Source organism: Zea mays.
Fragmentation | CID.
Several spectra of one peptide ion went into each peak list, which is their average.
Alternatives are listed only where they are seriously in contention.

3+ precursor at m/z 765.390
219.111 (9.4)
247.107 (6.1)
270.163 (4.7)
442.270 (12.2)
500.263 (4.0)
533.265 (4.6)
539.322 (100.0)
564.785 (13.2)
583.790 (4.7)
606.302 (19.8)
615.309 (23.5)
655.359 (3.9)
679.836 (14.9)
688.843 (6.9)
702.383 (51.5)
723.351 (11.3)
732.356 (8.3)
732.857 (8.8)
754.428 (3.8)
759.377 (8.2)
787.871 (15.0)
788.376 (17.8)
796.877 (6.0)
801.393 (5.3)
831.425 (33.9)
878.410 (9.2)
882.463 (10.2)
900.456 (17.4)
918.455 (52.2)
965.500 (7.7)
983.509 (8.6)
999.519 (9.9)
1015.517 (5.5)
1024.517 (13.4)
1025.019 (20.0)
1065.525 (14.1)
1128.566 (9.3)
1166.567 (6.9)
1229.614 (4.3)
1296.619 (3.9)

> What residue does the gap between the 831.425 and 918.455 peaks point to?
A residue mass of 87.032, that of serine (S), matches the observed gap of 87.030.

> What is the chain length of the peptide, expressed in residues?
Residue count: 20.

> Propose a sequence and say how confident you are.
M(+15.99)VPTKPMVVETFSQ(+0.98)YPPLGR
ID confidence: high
Next best: none

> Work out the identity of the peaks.
a2 219.111, b2 247.107, y5^2 270.163, y4 442.270, b9^2 500.263, y9^2 533.265, y5 539.322, b10^2 564.785, y10^2 583.790, b11-18^2 606.302, b11^2 615.309, b12-18^2 679.836, b12^2 688.843, y6 702.383, b13-18^2 723.351, b13^2 732.356, b13^2 iso1 732.857, precursor-18^3 759.377, b14-18^2 787.871, b14-18^2 iso1 788.376, b14^2 796.877, b7 801.393, y7 831.425, b15^2 878.410, b8 900.456, y8 918.455, b9 999.519, y18-18^2 1015.517, y18^2 1024.517, y18^2 iso1 1025.019, y9 1065.525, b10 1128.566, y10 1166.567, b11 1229.614

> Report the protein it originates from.
Elongation factor 1-alpha (EF1A, Q41803), residues 392 to 411.

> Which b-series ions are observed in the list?
b2, b7, b8, b9, b10, b11, b12, b13, b14 and b15.